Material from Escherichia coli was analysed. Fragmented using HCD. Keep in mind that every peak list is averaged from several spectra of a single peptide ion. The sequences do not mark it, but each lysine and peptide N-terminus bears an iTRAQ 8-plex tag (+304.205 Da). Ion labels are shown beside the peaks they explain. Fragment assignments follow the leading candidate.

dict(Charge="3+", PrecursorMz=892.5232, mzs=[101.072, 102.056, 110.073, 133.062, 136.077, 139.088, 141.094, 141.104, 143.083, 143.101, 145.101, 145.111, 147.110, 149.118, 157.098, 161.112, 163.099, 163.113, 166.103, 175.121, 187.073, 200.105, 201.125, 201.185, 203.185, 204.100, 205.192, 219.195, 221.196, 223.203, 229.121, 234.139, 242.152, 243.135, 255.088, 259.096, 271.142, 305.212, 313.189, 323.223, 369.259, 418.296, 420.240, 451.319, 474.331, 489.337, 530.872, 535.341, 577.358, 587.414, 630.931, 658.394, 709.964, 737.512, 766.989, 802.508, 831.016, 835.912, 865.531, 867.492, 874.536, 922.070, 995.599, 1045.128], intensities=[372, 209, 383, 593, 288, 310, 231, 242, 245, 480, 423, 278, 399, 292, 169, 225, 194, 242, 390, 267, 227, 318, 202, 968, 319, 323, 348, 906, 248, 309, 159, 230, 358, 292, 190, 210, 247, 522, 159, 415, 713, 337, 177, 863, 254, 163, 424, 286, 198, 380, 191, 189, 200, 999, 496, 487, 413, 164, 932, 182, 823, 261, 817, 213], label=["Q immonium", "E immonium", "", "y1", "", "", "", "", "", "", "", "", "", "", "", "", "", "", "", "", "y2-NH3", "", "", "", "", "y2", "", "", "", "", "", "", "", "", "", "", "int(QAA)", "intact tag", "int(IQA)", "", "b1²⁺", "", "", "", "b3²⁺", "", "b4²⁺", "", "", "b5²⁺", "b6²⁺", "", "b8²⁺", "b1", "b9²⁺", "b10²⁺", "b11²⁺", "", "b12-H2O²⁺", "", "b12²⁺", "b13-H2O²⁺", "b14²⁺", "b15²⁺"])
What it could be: {"KPLIISGTNAGSLEVIQAAAN": "confident, 99%"}
Formula: C104[13C]14H203N31[15N]2O36
Calculated mass: 2674.5479 Da
Matched intensity: 44%
Cleavages seen: 14 of 20
Protein match: NADH-quinone oxidoreductase subunit G (nuoG, P33602)
Location: 495-515
Taxon: Escherichia coli